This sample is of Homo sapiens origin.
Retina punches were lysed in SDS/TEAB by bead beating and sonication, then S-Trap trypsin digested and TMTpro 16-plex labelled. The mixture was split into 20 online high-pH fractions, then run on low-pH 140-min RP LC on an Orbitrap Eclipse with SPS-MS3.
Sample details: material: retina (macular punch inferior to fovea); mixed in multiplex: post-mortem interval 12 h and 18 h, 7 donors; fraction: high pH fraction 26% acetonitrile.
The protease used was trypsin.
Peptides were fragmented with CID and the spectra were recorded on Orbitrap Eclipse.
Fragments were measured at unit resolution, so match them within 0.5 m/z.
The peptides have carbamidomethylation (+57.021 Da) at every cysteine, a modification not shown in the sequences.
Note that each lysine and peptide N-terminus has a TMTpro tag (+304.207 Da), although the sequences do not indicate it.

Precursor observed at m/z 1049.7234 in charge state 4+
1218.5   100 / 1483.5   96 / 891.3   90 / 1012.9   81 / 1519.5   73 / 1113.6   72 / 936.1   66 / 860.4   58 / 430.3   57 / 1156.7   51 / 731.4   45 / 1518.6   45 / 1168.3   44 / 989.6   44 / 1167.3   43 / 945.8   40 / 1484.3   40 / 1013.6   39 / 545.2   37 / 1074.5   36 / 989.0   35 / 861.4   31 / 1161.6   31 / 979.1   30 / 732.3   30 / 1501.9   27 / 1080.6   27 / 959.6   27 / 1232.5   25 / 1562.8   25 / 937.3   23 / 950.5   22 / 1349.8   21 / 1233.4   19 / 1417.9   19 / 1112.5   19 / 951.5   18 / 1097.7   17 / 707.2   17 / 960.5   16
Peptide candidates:
1. SMN[Deamidated]GALAFVDTSDCTVMNIAEHYMASDVEWDPTGR | 80%
Precursor neutral mass: 4194.864 Da
Ions assigned:
y7: 860.4
y4: 430.3
y6: 731.4
b25^2: 1518.6
b19^2: 1167.3
y5: 545.2
y9: 1074.5
y17^2: 989.0
y7 isotope: 861.4
y10: 1161.6
b8-17: 1080.6
y8: 959.6
y11: 1232.5
b7: 950.5
y11 isotope: 1233.4
b8: 1097.7
b11^2: 707.2
y8 isotope: 960.5